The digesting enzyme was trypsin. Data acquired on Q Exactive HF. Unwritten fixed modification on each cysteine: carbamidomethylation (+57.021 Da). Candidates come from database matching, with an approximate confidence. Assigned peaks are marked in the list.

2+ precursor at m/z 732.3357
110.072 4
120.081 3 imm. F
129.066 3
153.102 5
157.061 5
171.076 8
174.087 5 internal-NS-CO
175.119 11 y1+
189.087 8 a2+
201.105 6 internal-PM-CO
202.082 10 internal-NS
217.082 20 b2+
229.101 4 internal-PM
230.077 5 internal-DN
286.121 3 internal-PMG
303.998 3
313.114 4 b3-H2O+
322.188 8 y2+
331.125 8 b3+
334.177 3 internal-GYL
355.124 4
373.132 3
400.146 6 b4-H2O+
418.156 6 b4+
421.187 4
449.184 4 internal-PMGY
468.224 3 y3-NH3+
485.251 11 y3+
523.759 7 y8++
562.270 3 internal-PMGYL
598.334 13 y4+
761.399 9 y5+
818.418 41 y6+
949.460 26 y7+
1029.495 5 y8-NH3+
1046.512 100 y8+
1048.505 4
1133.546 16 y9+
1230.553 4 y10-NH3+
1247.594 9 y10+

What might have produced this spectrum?
TDNSPMGYLYFR
Confidence: 99%

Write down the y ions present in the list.
y1, y2, y3, y4, y5, y6, y7, y8, y9 and y10.